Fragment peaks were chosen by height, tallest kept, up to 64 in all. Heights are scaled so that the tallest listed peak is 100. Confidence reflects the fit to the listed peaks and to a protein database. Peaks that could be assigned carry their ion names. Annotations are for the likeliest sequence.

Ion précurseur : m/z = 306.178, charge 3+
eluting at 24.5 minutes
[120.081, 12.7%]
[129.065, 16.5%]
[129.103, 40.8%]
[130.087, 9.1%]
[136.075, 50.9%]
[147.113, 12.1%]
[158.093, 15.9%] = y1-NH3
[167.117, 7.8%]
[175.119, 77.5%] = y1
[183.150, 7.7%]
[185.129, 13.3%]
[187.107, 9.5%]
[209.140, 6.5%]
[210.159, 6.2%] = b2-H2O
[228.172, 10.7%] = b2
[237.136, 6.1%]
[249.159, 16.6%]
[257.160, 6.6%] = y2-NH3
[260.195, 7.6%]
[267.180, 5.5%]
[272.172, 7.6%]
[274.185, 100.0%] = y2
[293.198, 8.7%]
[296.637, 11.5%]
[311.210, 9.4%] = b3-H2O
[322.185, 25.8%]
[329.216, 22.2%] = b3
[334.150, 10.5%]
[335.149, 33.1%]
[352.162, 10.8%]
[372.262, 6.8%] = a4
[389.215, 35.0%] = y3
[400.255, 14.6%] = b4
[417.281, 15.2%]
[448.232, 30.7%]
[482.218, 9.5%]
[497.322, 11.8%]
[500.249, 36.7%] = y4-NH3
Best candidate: KVTAQDVR (firm)
PTMs: none
Molecular formula: C38H69N13O13
Monoisotopic mass: 915.5138 Da
Backbone bonds with an ion: 6 of 7
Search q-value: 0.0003
Protein's organism: Rattus norvegicus
Precursor neutral mass: 915.512 Da
Order not fixed by the main ion series: K1-V2

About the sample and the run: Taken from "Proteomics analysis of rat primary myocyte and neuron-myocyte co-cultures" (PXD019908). Derived from Rattus norvegicus. Sample conditions: material: neonatal cardiomyocyte and sympathetic neuron co-culture cells; treatment: co-culture with sympathetic stellate neurons. The enzyme used for digestion was trypsin. MS instrument: Q Exactive.